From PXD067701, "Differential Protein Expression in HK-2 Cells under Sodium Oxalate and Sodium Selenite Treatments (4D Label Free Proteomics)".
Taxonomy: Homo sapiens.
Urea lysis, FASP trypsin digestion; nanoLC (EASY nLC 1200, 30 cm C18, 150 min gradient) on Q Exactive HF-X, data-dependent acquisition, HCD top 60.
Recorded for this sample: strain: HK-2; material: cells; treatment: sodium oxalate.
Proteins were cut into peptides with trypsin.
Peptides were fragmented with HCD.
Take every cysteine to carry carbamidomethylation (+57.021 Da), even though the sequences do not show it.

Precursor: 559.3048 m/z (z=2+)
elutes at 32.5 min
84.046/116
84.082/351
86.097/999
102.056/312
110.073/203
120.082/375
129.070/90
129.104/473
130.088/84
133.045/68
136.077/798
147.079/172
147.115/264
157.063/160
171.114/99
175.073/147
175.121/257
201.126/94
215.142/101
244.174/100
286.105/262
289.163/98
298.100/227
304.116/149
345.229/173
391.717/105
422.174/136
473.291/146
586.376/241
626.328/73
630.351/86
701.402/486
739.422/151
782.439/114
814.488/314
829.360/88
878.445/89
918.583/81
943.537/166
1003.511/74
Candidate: SSELDLQGIR, firm, 99%
Theoretical neutral mass: 1116.5775 Da; Precursor error: +15.7 ppm; Protein: Protein canopy homolog 2 (CNPY2, Q9Y2B0); Residues: 115-124; Neutral mass: 1116.595 Da; Termini: one end was not made by the enzyme; Order not fixed by the main ion series: G8-I9
Fragment ions: {"imm L/I": 86.097, "y6": 701.402, "y7": 814.488, "imm E": 102.056, "b3-H2O": 286.105, "y1": 175.121, "y5": 586.376, "y3": 345.229, "a2": 147.079, "y8": 943.537, "b2-H2O": 157.063, "b3": 304.116, "b2": 175.073, "y4": 473.291, "imm E-H2O": 84.046, "internal GI": 171.114}